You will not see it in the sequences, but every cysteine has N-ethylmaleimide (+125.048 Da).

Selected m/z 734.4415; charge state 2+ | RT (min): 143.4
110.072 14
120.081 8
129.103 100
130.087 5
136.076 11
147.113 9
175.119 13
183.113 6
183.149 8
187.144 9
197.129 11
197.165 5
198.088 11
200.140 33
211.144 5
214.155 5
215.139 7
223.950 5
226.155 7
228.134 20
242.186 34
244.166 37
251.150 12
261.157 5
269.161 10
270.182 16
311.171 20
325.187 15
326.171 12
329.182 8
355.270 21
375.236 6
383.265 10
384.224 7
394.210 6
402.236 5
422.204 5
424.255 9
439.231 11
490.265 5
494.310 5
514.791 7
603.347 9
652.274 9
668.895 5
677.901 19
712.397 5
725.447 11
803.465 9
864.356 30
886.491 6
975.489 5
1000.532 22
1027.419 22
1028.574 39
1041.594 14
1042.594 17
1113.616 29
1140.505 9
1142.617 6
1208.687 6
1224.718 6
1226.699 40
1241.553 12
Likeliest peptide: IKILNEEILGTPK (secure)
Modifications: none
Elemental formula: C67H118N16O20
Mass error: -1.6 ppm
Share of listed intensity explained: 40%
Backbone bonds with an ion: 8 of 12
Protein: Zinc finger protein su(Hw) (su(Hw), P08970)
Residues whose order the peaks leave open: E6-L9, G10-T11
Peak assignments:
- y1-18, 129.103
- y1-17, 130.087
- y1, 147.113
- y2-18, 226.155
- b2, 242.186
- y2, 244.166
- b3, 355.270
- y4-18, 384.224
- y4, 402.236
- y12-18^2+, 668.895
- y12^2+, 677.901
- y8, 886.491
- y9, 1000.532
- y10, 1113.616
- y11-18, 1208.687
- b11, 1224.718
- y11, 1226.699
Looks chimeric with: NLTLYPDYCNK/2 at m/z 734.84, with b2 228.134, y2 261.157, b3 329.182, y4 652.274, y6 864.356, y7 1027.419, y8 1140.505, y9 1241.553

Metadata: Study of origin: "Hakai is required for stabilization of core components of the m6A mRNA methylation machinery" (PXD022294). Origin (species): Drosophila melanogaster. Conditions of this sample: strain: S2R+; material: cells; genotype: control knockdown (lacZ dsRNA). For digestion, trypsin was used. How were the spectra acquired? On Q Exactive Plus, using HCD.